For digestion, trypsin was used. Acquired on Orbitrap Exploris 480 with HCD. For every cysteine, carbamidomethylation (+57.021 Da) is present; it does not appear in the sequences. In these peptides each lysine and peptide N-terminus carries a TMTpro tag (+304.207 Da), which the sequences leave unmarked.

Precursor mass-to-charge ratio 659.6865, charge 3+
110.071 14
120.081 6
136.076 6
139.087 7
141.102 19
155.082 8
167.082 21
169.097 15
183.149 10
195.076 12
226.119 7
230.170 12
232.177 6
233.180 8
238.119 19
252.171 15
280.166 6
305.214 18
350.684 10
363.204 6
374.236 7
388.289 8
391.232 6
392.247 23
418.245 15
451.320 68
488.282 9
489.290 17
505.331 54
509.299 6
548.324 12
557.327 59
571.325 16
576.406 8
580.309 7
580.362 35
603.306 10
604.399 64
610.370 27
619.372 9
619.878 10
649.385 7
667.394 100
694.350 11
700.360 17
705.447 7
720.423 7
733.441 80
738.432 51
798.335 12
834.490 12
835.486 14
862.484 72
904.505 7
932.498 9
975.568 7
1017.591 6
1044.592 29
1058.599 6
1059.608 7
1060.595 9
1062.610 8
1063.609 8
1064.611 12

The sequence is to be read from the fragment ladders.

The precursor sits at m/z 659.6865 with charge 3+, so the neutral mass is 1976.038 Da.

Here is the y series, read from the C-terminus and starting from water plus a proton (19.018):
y1 451.320: +432.302 = K(+304.21)
y2 580.362: +129.042 = E
y3 667.394: +87.032 = S
y4 738.432: +71.038 = A
y5 835.486: +97.054 = P
Difference between MH+ and the last y ion: 1141.56 = a gap that this step does not resolve

Reading the b ions from the N-terminus, with a proton (1.007) as the start:
b1 392.247: +391.240 = S with the terminal +304.21
b2 505.331: +113.084 = L/I
b3 604.399: +99.068 = V
b4 733.441: +129.042 = E
b5 862.484: +129.043 = E
b6 975.568: +113.084 = L/I

b 975.568 plus y 835.486 differs from the neutral mass plus two protons by 167.00 = S(+79.97)

The peptide that matches is SLVEELS[Phospho]PASEK, with a calculated mass of 1976.036 Da. The steps do not tell L from I, so the letters chosen there are not shown by the ladders.

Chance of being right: 99%
Peak identities:
ion	m/z
y1	451.320
y2	580.362
y3	667.394
y4	738.432
y5	835.486
y5²⁺	418.245
b1	392.247
b2	505.331
b3	604.399
b4	733.441
b5	862.484
b6	975.568
y3-H2O	649.385
y4-H2O	720.423
y6-H3PO4	904.505
y7-H3PO4	1017.591
y7-H3PO4²⁺	509.299
b7-H3PO4	1044.592
a3	576.406
a4	705.447
a5	834.490
int PA-CO	141.102
int PA	169.097
whole tag	305.214